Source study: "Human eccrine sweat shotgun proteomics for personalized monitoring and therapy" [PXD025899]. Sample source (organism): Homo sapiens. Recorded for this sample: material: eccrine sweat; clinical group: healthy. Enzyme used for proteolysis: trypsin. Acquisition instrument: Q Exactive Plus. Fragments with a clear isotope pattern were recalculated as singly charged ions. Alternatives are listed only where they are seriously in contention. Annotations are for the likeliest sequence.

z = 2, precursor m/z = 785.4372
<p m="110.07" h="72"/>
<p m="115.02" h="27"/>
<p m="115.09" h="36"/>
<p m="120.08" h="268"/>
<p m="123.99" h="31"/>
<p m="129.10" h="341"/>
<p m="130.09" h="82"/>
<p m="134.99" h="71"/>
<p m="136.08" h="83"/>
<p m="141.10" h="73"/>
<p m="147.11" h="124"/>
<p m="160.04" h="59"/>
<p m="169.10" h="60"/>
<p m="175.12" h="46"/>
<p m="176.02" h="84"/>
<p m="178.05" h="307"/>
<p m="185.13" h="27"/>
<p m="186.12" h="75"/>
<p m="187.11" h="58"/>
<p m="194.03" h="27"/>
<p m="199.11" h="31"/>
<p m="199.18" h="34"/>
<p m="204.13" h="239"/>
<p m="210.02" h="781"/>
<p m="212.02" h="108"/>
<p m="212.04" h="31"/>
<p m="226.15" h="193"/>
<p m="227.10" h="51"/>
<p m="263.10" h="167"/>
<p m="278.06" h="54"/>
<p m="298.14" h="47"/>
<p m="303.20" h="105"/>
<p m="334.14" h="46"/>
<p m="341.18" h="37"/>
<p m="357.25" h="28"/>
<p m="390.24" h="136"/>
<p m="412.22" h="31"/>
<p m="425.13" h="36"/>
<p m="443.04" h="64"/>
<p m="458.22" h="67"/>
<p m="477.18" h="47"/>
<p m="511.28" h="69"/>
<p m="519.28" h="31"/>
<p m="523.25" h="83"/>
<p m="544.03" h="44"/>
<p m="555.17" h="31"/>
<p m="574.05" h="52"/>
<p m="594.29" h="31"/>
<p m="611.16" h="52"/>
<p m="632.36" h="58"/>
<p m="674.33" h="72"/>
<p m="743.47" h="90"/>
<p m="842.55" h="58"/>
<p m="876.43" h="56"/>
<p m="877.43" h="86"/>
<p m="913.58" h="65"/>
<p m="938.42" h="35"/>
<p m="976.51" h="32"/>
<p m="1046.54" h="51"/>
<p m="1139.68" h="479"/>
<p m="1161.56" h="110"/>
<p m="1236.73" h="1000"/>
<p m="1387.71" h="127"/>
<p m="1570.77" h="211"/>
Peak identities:
F immonium: 120.08
y1-18: 129.10
y1-17: 130.09
y1: 147.11
b2: 263.10
PEA internal: 298.14
y3: 303.20
b3: 334.14
y7: 743.47
y8: 842.55
y9: 913.58
y11: 1139.68
y12: 1236.73
Plausible peptides:
* FDAPPEAVAAK[Carbamidomethyl]LGVK: weak
* FDAPPEAVAAK[Carbamidomethyl]LVGK: very weak